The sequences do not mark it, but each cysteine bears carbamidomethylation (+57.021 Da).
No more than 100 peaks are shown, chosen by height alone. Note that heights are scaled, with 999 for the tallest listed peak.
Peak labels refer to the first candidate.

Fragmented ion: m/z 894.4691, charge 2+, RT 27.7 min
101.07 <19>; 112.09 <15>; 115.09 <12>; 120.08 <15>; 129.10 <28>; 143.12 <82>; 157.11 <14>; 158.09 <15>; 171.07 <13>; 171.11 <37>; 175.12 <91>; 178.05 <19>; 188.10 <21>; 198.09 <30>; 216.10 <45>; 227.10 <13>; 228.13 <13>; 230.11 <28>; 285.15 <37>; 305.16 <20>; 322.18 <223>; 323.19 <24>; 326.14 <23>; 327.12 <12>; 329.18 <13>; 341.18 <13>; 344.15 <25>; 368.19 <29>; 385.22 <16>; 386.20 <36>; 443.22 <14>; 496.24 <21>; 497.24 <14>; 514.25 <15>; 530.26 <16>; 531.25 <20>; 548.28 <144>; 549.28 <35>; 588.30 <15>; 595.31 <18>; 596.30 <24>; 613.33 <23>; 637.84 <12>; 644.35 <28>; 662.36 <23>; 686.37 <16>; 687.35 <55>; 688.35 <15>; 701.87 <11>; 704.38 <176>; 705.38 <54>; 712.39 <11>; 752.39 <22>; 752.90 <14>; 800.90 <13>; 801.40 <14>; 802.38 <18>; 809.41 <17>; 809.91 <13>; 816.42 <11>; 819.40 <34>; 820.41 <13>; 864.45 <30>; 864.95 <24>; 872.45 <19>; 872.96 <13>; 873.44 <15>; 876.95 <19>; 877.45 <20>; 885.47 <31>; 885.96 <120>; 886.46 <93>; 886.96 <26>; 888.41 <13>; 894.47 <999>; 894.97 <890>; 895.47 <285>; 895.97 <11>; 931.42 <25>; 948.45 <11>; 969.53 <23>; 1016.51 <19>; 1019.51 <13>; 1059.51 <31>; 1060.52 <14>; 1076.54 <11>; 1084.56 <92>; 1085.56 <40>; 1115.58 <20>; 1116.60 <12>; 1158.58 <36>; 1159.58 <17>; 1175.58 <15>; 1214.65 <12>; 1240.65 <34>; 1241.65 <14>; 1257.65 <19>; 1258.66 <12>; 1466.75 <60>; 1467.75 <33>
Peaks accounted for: 175.12 (y1 +R), 322.18 (y2 +F), 548.28 (y4 +PE), 704.38 (y5 +R), 819.40 (y6 +D), 948.45 (y7 +E), 1076.54 (y8 +K), 588.30 (y9^2 +V), 637.84 (y10^2 +V), 701.87 (y11^2 +Q), 752.39 (y12^2 +T), 809.41 (y13^2 +N), 171.11 (b2 +GI), 285.15 (b3 +N), 386.20 (b4 +T), 514.25 (b5 +Q), 613.33 (b6 +V), 712.39 (b7 +V), 969.53 (b9 +KE), 1084.56 (b10 +D), 1240.65 (b11 +R), 1466.75 (b13 +PE), 157.11 (y1-18), 158.09 (y1-17), 305.16 (y2-17), 530.26 (y4-18), 531.25 (y4-17), 686.37 (y5-18), 687.35 (y5-17), 802.38 (y6-17), 931.42 (y7-17), 1059.51 (y8-17), 1158.58 (y9-17), 1257.65 (y10-17), 800.90 (y13-17^2), 368.19 (b4-18), 496.24 (b5-18), 497.24 (b5-17), 595.31 (b6-18), 596.30 (b6-17), 143.12 (a2), 885.47 (precursor-18^2), 885.96 (precursor-17^2), 894.47 (precursor^2), 188.10 (internal NT-28), 198.09 (internal NT-18), 216.10 (internal NT), 227.10 (internal PE), 228.13 (internal IN), 230.11 (internal TQ), 326.14 (internal NTQ-18), 329.18 (internal INT), 344.15 (internal NTQ), 443.22 (internal NTQV), 101.07 (imm(Q)), 112.09 (imm(R-17)), 120.08 (imm(F)), 323.19 (y2 isotope), 549.28 (y4 isotope), 688.35 (y5-17 isotope), 705.38 (y5 isotope), 752.90 (y12^2 isotope), 801.40 (y13-17^2 isotope), 820.41 (y6 isotope), 886.46 (precursor-17^2 isotope), 886.96 (precursor-17^2 2nd isotope), 894.97 (precursor^2 isotope), 895.47 (precursor^2 2nd isotope), 895.97 (precursor^2 3rd isotope), 1060.52 (y8-17 isotope), 1085.56 (b10 isotope), 1159.58 (y9-17 isotope), 1241.65 (b11 isotope), 1258.66 (y10-17 isotope), 1467.75 (b13 isotope)
Likeliest peptide: GINTQVVKEDRPEFR 99%
Chemical formula: C77H126N24O25
Calculated monoisotopic mass: 1786.9326 Da
Error: -5.0 ppm
Matched intensity: 91%
Taxon: Streptomyces coelicolor
Order taken from the database: G1-I2, P12-E13

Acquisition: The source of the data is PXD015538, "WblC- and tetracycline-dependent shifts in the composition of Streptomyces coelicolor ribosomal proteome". The material is from Streptomyces coelicolor A3(2). Conditions of this sample: strain: A3(2); material: 70S ribosome fraction; genotype: wild type; treatment: untreated. The digest was prepared with trypsin. These are HCD spectra acquired on Q Exactive.